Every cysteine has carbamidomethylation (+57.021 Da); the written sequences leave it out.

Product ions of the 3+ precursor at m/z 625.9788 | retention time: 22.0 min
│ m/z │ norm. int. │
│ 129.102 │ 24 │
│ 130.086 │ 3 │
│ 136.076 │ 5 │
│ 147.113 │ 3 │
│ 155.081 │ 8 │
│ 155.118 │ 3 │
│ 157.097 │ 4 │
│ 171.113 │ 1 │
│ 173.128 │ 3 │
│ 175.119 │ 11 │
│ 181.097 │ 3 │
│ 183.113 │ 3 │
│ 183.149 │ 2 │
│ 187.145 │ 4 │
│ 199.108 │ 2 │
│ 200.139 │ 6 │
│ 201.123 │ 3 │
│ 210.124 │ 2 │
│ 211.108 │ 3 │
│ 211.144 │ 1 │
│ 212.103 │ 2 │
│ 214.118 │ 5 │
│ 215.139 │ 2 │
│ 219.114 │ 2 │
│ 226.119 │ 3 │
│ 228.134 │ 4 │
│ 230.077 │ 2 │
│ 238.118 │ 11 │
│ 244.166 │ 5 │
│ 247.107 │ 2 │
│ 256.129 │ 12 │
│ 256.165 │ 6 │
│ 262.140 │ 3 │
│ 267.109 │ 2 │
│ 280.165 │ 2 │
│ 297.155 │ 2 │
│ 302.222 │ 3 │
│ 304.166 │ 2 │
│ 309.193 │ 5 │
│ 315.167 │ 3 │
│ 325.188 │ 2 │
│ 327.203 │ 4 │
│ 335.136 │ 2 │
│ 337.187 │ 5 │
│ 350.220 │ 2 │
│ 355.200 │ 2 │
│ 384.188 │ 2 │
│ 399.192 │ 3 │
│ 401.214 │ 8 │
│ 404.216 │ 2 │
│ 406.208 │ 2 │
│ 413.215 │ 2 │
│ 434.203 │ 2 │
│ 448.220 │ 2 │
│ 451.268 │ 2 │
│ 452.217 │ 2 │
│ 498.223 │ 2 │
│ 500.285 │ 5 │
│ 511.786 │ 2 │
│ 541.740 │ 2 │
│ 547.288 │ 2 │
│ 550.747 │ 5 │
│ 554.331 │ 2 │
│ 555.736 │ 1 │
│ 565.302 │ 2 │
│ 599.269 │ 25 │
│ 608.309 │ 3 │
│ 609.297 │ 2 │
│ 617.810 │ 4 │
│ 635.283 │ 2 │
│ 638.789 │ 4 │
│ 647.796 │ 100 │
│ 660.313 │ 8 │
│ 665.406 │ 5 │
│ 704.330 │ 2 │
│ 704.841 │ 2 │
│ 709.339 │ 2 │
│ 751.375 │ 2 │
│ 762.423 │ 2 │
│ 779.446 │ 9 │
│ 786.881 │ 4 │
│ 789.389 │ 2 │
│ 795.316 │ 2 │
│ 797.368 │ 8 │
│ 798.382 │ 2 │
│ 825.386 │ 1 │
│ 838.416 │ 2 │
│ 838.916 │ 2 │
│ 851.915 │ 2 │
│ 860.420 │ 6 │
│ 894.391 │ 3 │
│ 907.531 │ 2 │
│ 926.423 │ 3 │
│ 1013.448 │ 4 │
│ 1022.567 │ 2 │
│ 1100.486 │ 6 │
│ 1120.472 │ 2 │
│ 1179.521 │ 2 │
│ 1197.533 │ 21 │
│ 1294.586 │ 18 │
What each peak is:
175.12 → y1
304.17 → y2
401.21 → y3
500.29 → y4
660.31 → y5
797.37 → y6
399.19 → y6²⁺
926.42 → y7
1013.45 → y8
1100.49 → y9
550.75 → y9²⁺
1197.53 → y10
599.27 → y10²⁺
1294.59 → y11
647.80 → y11²⁺
704.33 → y12²⁺
155.08 → b2
256.13 → b3
355.20 → b4
786.88 → b15²⁺
384.19 → y3-NH3
498.22 → y8-H2O²⁺
541.74 → y9-H2O²⁺
1179.52 → y10-H2O
638.79 → y11-H2O²⁺
238.12 → b3-H2O
337.19 → b4-H2O
452.22 → b5-NH3
565.30 → b6-NH3
228.13 → a3
327.20 → a4
171.11 → internal PT-CO
173.13 → internal TV-CO
181.10 → internal PT-H2O
183.11 → internal TV-H2O
183.15 → internal LP-CO
199.11 → internal PT
201.12 → internal TV
211.14 → internal LP
214.12 → internal VN
267.11 → internal EH
297.16 → internal TVN-H2O
315.17 → internal TVN
325.19 → internal NLP
635.28 → internal PPSSEH
Peptide call: GPTVNLPPSSEHCVPER [0.90]
Mass error: +10.7 ppm; Share of listed intensity explained: 66%; Backbone bonds with an ion: 15 of 16; Residues the ladder does not order: G1-P2

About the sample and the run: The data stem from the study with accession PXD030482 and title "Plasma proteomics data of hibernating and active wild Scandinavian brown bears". The biological material was derived from Ursus arctos arctos. Sample details: material: blood plasma (EDTA); extract: 50K MWCO filter permeate. Proteolysis: trypsin. Data were collected with HCD fragmentation on Q Exactive HF.